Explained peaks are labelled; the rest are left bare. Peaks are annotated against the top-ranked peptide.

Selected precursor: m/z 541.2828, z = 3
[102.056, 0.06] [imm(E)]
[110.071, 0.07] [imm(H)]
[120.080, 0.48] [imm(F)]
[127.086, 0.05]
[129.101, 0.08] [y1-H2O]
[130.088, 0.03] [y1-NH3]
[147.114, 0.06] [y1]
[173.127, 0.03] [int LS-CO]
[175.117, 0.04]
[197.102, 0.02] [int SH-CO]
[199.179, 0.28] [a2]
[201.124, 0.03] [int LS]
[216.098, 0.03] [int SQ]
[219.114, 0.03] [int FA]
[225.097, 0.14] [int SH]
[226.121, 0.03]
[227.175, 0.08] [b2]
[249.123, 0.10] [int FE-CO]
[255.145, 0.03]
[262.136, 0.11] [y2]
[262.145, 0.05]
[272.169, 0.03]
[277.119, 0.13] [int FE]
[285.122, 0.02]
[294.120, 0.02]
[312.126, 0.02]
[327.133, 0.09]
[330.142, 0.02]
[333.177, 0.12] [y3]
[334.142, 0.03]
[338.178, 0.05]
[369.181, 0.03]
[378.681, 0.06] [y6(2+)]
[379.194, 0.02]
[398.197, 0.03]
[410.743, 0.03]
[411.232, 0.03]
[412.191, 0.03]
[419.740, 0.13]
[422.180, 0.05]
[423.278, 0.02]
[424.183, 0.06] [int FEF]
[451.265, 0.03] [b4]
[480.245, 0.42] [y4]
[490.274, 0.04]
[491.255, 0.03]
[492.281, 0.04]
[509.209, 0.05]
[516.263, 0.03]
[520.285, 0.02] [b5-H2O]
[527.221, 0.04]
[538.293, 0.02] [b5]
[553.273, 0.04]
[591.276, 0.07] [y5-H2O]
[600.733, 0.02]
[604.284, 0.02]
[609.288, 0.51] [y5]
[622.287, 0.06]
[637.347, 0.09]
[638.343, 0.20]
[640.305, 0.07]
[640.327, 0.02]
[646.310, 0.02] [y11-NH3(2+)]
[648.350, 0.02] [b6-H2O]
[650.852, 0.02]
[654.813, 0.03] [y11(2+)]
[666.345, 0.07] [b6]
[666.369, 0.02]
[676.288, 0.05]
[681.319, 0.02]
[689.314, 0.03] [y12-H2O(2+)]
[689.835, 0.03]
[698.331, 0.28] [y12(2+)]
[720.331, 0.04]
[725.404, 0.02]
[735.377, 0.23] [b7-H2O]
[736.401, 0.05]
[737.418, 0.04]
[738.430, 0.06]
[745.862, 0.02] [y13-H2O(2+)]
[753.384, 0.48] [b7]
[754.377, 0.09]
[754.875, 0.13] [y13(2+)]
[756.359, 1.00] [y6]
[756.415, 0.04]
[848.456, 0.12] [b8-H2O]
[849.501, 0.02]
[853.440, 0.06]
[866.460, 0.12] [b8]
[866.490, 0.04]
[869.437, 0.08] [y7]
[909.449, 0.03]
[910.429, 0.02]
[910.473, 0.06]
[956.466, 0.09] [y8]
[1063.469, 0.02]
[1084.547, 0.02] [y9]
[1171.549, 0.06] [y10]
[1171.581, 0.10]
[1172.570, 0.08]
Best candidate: LLSHSQSLFEFADK
P(correct): 99%
Elemental formula: C74H112N18O23 | Calculated mass: 1620.8148 Da | Bonds covered: 13 of 13 | Observed mass: 1620.827 Da | Residues the ladder does not order: none

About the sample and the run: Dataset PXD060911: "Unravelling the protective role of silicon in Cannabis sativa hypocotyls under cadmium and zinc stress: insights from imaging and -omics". The sample material stems from Cannabis sativa. Sample conditions: material: hypocotyl; treatment: cadmium + silicon. Digestion enzyme: trypsin. Instrument: TripleTOF 6600; fragmentation: CID.